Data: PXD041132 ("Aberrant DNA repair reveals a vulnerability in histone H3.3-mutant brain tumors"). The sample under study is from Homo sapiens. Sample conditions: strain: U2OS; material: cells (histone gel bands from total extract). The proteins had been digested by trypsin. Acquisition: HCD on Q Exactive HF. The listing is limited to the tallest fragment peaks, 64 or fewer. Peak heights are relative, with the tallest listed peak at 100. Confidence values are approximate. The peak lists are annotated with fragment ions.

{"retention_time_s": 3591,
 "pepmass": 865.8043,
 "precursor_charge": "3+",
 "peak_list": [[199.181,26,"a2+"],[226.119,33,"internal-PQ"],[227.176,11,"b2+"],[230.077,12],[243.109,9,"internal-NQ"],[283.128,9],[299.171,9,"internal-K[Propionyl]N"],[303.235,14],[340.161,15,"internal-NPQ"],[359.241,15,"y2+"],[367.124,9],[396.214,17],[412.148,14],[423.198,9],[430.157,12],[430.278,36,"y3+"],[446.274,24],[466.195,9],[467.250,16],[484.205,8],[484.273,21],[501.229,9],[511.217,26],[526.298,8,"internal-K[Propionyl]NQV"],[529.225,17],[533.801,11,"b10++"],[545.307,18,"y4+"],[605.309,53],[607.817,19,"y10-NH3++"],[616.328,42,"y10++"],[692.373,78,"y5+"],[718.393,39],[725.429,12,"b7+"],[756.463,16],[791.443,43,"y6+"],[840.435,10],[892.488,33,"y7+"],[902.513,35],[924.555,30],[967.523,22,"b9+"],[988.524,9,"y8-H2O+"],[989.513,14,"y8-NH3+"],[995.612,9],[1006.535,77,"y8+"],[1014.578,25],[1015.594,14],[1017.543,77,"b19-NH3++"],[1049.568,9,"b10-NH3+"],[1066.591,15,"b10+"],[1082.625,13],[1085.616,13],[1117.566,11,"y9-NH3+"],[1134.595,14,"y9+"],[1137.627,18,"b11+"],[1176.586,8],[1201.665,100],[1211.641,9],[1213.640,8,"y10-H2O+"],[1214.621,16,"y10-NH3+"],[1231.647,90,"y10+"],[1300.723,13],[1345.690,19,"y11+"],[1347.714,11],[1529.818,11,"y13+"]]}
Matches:
- LIGDAAK[Propionyl]NQVALNPQNTVFDAK[Propionyl]R (85%)
PTMs: propionylation on K7 and propionylation on K22
Elemental formula: C114H187N33O36
Precursor mass error: +3.6 ppm
Share of listed intensity explained: 57%
Bonds covered: 15 of 22
Protein: Heat shock 70 kDa protein 1A (HSPA1A, P0DMV8)
Observed mass: 2594.391 Da